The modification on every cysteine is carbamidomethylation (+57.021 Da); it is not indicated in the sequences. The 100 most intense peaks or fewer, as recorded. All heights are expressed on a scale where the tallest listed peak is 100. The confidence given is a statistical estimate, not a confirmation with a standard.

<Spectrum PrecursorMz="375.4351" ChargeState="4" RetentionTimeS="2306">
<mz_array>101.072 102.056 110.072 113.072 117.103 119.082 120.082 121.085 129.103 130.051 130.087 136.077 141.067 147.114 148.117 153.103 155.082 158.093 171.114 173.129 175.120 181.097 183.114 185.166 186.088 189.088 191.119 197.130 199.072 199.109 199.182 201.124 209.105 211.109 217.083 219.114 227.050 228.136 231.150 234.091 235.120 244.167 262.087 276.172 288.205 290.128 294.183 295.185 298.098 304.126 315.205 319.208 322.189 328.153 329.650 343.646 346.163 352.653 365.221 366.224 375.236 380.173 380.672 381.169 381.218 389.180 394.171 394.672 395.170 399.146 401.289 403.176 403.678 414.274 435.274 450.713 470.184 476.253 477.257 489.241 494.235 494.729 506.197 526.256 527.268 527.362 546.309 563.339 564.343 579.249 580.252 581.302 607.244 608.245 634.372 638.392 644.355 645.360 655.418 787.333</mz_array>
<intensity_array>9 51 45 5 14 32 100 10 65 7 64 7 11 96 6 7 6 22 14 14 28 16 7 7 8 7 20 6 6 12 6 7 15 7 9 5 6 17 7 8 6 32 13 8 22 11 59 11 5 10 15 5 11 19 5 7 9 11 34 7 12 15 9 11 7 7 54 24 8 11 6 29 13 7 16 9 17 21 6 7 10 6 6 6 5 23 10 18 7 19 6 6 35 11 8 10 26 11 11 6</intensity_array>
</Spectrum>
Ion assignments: 102.056 -> immonium E | 110.072 -> immonium H | 120.082 -> immonium F | 121.085 -> immonium F isotope | 129.103 -> y1-H2O | 130.087 -> y1-NH3 | 147.114 -> y1 | 148.117 -> y1 isotope | 171.114 -> internal PT-CO | 173.129 -> internal LS-CO | 181.097 -> internal PT-H2O | 183.114 -> y3^2 | 189.088 -> internal SE-CO | 191.119 -> internal AF-CO | 199.072 -> internal SE-H2O | 199.109 -> internal PT | 201.124 -> internal LS | 209.105 -> internal HA | 217.083 -> internal SE | 219.114 -> internal AF | 234.091 -> a2 | 235.120 -> internal HP | 262.087 -> b2 | 276.172 -> y2-H2O | 294.183 -> y2 | 295.185 -> y2 isotope | 298.098 -> internal CH | 304.126 -> b5^2 | 343.646 -> b6-H2O^2 | 346.163 -> internal HAH | 352.653 -> b6^2 | 365.221 -> y3 | 366.224 -> y3 isotope | 394.171 -> b7-H2O^2 | 394.672 -> b7-H2O^2 isotope | 395.170 -> b7-H2O^2 2nd isotope | 399.146 -> b3 | 403.176 -> b7^2 | 403.678 -> b7^2 isotope | 450.713 -> b8-H2O^2 | 470.184 -> b4 | 476.253 -> y4-H2O | 477.257 -> y4-H2O isotope | 506.197 -> internal CHAH | 579.249 -> a5 | 580.252 -> a5 isotope | 581.302 -> y5 | 607.244 -> b5 | 608.245 -> b5 isotope | 787.333 -> b7-H2O
Best hit: TCHAHPTLSEAFK
Reliability: secure, 99%
Mods: only the fixed ones; Elemental formula: C65H99N19O20S; Calculated monoisotopic mass: 1497.7034 Da; Cleavages seen: 10 of 12; Protein: Dihydrolipoyl dehydrogenase (LPD1, Q59RQ6); Organism: Candida albicans; Observed mass: 1497.711 Da; Order not fixed by the main ion series: T1-C2, S9-E10

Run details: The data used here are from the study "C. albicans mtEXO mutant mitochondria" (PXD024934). The sample derives from Candida albicans. Conditions of this sample: material: isolated mitochondria; extract: FASP trypsin digest. The protease used was trypsin. Instrument: LTQ Orbitrap Elite (fragmentation by HCD).